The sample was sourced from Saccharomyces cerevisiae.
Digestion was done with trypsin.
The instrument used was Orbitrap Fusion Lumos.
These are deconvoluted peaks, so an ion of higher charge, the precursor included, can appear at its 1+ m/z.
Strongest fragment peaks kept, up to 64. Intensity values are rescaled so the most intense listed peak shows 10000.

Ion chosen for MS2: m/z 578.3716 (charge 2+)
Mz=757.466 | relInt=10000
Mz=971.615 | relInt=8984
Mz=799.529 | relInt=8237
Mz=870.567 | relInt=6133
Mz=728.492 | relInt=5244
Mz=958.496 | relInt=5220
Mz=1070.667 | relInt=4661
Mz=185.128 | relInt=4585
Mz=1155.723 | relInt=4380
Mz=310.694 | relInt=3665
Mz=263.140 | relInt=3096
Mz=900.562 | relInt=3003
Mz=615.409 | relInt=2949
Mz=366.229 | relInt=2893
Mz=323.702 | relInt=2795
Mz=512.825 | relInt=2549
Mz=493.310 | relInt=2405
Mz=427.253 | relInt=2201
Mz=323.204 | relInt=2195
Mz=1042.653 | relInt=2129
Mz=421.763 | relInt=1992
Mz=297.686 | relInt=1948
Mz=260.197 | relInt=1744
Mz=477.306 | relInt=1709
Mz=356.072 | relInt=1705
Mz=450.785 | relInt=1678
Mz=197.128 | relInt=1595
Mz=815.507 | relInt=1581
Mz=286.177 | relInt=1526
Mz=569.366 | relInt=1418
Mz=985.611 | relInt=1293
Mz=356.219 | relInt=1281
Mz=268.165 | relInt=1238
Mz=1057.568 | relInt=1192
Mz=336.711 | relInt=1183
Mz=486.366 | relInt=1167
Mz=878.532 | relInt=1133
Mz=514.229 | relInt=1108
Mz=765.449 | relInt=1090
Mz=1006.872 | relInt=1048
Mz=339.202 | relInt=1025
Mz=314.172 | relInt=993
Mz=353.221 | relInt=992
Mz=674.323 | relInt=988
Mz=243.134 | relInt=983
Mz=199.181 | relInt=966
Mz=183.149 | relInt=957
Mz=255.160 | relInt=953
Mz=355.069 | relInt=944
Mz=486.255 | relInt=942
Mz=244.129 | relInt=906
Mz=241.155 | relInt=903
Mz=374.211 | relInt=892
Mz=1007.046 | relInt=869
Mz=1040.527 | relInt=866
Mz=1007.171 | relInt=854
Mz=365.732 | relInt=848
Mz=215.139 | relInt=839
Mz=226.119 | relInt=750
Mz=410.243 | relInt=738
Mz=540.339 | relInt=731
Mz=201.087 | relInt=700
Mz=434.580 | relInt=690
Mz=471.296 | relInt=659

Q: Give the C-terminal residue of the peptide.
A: Lysine, symbol K.

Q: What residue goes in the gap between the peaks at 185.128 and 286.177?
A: That is a gap of 101.049, so it matches threonine (T) (residue mass 101.048).

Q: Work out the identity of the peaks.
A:
- b2, 185.128
- ATA-H2O internal, 226.119
- ATA internal, 244.129
- y2, 260.197
- b3-H2O, 268.165
- b3, 286.177
- ALE internal, 314.172
- b4-H2O, 339.202
- LEI internal, 356.219
- b5-H2O, 410.243
- ALEI internal, 427.253
- y9-H2O(2+), 477.306
- y4, 486.366
- y10-H2O(2+), 512.825
- precursor-H2O(2+), 569.366
- y5, 615.409
- y6, 728.492
- b8-H2O, 765.449
- y7, 799.529
- y8, 870.567
- b9-H2O, 878.532
- y9, 971.615
- y10, 1042.653

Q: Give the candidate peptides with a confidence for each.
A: {"LATAALEIILK": "99%"}

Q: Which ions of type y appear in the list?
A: y2, y4, y5, y6, y7, y8, y9 and y10.